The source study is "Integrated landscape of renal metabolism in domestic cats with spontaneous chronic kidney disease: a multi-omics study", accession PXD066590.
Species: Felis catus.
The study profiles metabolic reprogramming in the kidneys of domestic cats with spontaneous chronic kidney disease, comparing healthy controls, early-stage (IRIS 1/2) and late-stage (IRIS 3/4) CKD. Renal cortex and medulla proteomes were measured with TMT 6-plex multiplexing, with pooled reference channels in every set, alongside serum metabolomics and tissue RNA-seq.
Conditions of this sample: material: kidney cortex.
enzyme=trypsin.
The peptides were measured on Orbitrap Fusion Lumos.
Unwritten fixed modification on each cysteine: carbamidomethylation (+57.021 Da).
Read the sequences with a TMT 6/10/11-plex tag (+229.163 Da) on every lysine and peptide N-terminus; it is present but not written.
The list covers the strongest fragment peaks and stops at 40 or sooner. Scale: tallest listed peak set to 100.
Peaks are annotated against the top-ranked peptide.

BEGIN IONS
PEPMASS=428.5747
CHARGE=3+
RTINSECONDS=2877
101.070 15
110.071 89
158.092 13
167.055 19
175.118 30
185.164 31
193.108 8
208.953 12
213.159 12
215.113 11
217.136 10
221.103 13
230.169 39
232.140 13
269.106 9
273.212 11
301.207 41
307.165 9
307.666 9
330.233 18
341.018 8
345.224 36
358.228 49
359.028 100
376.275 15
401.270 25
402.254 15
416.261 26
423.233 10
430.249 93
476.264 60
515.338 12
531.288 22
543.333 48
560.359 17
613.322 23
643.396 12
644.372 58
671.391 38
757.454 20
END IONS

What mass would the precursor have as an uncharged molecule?
With 1.00728 as the proton mass, (m/z − 1.00728) × 3 = 1282.702 Da.

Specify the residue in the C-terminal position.
It is arginine (R).

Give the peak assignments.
{"175.118": "y1 +R", "232.140": "y2 +G", "345.224": "y3 +L", "476.264": "y4 +M", "613.322": "y5 +H", "307.165": "y5^2", "301.207": "b1 +A", "430.249": "b2 +E", "543.333": "b3 +L", "671.391": "b4 +Q", "158.092": "y1-17", "215.113": "y2-17", "273.212": "a1", "402.254": "a2", "515.338": "a3", "643.396": "a4", "269.106": "HM internal", "101.070": "immonium Q", "110.071": "immonium H", "230.169": "whole tag"}

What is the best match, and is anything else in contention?
AELQHMLGR
Certainty: 99%
Not ruled out: none close

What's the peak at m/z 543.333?
mz=543.333; ion=b3; description=the first 3 residues (AEL), charge 1+

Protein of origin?
sphingomyelin phosphodiesterase (SMPD2, A0ABI7VWU4), residues 431 to 439.

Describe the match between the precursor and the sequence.
The deviation from the calculated m/z of 428.5746 is +0.3 ppm.